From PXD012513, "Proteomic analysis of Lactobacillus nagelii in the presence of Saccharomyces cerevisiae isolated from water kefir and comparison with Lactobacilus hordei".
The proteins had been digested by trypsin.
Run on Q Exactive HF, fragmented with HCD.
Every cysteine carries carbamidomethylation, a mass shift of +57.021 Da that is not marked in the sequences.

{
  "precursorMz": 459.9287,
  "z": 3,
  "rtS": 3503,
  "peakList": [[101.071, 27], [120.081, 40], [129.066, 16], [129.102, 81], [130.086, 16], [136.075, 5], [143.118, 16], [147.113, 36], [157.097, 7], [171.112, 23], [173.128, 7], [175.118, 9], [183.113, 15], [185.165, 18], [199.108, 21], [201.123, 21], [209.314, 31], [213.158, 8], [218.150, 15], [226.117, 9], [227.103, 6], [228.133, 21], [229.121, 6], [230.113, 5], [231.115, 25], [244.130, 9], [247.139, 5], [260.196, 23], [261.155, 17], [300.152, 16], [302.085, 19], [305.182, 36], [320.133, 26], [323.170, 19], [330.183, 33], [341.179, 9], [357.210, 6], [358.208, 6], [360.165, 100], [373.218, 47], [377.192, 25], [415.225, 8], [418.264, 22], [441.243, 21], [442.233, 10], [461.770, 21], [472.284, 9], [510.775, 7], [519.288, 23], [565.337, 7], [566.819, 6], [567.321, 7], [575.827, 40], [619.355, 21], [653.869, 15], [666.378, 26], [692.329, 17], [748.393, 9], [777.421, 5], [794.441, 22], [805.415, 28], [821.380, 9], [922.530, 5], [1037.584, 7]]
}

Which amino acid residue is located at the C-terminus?
Lysine, written K.

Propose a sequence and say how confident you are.
AGVIDKQTFLSAK (99%)

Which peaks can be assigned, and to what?
- y_1-18, 129.102
- y_10(2+), 575.827
- immonium F, 120.081
- y_3, 305.182
- y_1, 147.113
- a_2, 101.071
- y_6, 666.378
- y_9(2+), 519.288
- y_7, 794.441
- y_4, 418.264
- y_2-17, 201.123
- b_3, 228.133
- y_8(2+), 461.770
- b_2, 129.066
- y_1-17, 130.086
- y_2, 218.150
- y_12(2+), 653.869
- y_5, 565.337
- b_6-17, 567.321
- y_9-17(2+), 510.775
- IDK internal, 357.210
- KQT internal, 358.208
- y_10-18(2+), 566.819
- y_7-17, 777.421
- y_8, 922.530
Apparently also in the isolation window: LGEFVPTR [z=2] - b_2 171.112, y_1 175.118, y_3 373.218, y_4 472.284, y_5 619.355, y_6 748.393, y_7 805.415